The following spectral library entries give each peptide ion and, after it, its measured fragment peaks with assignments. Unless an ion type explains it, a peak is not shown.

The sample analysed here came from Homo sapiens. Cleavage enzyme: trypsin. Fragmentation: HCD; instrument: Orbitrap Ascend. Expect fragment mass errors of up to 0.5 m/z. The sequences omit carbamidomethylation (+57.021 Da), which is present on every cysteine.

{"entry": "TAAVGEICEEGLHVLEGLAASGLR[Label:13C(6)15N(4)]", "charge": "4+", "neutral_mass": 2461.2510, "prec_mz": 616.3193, "mass_to_charge": [173.0,244.1,355.1,442.2,511.2,513.3,584.4,883.5,911.1], "i": [52,41,54,84,33,93,100,39,40], "annotation": ["b2+","b3+","y3+","y4+","b6-H2O+ or y15+++","y5+","y6+","y9+ or b17++","y17++"]}
Reliability: 99%

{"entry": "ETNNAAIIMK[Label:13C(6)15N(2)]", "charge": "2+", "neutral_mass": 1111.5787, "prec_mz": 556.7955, "mass_to_charge": [137.1,155.1,286.2,399.3,459.3,512.3,583.4,654.6,751.4,827.6,882.6], "i": [53,32,53,78,31,73,69,44,100,69,26], "annotation": ["y1-H2O+","y1+","y2+","y3+","b4+","y4+","y5+","y6+","y7-NH3+","b8+","y8+"]}
Reliability: 99%

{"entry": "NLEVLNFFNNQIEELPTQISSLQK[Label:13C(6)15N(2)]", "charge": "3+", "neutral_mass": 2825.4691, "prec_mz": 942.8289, "mass_to_charge": [200.1,228.1,357.1,456.2,483.3,553.3,569.4,570.3,665.4,667.3,779.6,830.5,912.5,991.5,1009.6,1010.6,1122.7,1380.8], "i": [19,24,31,21,13,15,14,23,13,14,15,18,17,13,100,23,19,21], "annotation": ["a2+","b2+","b3+","b4+","y4+","y5-NH3+","b5+","y5+","b6-H2O+ or y6-H2O+","b11++","b13-H2O++","b7+","y8+","y9-H2O+","y9+","y9+ M+1","y10+","y12+"]}
Reliability: 99%

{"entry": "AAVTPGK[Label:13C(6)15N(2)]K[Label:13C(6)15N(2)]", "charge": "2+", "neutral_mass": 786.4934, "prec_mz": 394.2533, "mass_to_charge": [115.1,137.2,143.1,155.0,242.1,291.1,348.1,445.3,528.4,546.4,645.5,716.6], "i": [20,41,23,17,9,29,8,100,14,60,34,15], "annotation": ["a2+","y1-H2O+","b2+","y1+","b3+","y2+","y3+","y4+","y5-H2O+","y5+","y6+","y7+"]}
Reliability: 99%